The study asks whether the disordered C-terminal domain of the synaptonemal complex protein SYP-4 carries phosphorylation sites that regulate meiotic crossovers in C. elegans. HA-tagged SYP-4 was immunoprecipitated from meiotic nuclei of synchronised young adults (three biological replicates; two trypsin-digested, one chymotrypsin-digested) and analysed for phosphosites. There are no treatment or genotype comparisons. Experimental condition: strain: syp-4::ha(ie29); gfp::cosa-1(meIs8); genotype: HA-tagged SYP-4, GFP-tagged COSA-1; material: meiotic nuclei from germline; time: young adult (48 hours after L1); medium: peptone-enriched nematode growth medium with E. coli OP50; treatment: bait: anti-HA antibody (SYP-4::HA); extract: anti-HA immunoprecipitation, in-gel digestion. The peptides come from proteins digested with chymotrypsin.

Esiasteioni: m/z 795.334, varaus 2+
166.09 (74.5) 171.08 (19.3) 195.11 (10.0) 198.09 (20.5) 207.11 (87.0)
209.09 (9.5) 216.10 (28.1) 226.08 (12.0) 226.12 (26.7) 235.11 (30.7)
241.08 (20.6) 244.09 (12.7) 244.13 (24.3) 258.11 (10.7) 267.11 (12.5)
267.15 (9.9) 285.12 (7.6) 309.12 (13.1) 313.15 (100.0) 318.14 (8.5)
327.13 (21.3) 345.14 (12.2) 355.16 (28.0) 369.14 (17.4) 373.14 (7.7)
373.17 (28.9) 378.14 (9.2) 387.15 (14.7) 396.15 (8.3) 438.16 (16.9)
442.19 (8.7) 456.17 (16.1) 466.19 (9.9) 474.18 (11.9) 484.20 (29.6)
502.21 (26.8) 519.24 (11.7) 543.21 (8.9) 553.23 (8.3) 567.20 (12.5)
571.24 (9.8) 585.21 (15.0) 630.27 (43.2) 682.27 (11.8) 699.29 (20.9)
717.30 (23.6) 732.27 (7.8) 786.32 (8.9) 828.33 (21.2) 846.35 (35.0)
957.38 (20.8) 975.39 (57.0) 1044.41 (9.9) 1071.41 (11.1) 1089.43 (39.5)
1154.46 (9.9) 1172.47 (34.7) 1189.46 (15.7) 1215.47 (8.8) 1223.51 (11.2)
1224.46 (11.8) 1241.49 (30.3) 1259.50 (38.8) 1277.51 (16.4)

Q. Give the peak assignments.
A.
- y1, 166.09
- int QS-H2O, 198.09
- int SF-CO, 207.11
- int QS, 216.10
- int EN-H2O, 226.08
- b2-H2O, 226.12
- int SF, 235.11
- int EN, 244.09
- b2, 244.13
- int EQ, 258.11
- y2, 313.15
- int EQS-H2O, 327.13
- int EQS, 345.14
- b3-H2O, 355.16
- int EEQ-H2O, 369.14
- int EEN, 373.14
- b3, 373.17
- int EEQ, 387.15
- int EEQS, 474.18
- b4-H2O, 484.20
- b4, 502.21
- b5, 630.27
- b6-H2O, 699.29
- b6, 717.30
- p-H2O^2+, 786.32
- b7-H2O, 828.33
- b7, 846.35
- b8-H2O, 957.38
- b8, 975.39
- b9-H2O, 1071.41
- b9, 1089.43
- b10-H2O, 1172.47
- b11-H2O, 1259.50
- b11, 1277.51

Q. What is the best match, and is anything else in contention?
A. DKEEQSEENTSFF
Reliability: confident

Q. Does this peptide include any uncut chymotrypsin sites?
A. Total missed: 1 (after F12).

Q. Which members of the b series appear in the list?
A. b2, b3, b4, b5, b6, b7, b8, b9 and b11.

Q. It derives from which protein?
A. Vitellogenin-1 (vit-1, P55155), residues 163 to 175 (other genes whose proteins hold it: 1).

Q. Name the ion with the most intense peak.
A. m/z: 313.15 | Ion: y2 | Description: the last 2 residues (FF), charge 1+